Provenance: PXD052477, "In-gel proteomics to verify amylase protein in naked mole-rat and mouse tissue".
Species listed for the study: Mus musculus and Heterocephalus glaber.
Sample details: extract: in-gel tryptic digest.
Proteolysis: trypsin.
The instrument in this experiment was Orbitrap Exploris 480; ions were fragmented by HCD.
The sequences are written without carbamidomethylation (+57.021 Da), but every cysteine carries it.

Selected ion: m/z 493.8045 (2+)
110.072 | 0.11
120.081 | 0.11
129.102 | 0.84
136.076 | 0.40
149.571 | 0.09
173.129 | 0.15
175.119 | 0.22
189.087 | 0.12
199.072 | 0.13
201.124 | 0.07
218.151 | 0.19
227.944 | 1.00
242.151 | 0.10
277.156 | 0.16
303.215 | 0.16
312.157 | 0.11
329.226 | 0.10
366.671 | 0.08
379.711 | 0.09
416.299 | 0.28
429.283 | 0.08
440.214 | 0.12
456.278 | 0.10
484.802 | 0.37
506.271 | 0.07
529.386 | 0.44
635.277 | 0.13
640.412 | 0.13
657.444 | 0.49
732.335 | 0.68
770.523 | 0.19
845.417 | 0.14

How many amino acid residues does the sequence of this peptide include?
Residues: 8.

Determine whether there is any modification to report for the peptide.
Modifications to report: none.

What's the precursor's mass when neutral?
985.594 Da [(m/z − 1.00728) × 2].

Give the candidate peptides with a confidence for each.
ESLQLIKR (0.99)

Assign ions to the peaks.
175.119 -> y1+; 189.087 -> a2+; 199.072 -> b2-H2O+; 303.215 -> y2+; 312.157 -> b3-H2O+; 329.226 -> y5++; 416.299 -> y3+; 429.283 -> y7++; 440.214 -> b4-H2O+; 484.802 -> p-H2O++; 529.386 -> y4+; 640.412 -> y5-NH3+; 657.444 -> y5+; 770.523 -> y6+

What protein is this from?
Tyrosine-protein kinase Fyn (Fyn, P39688, Mus musculus), residues 269 to 276 (shared; other genes: 2).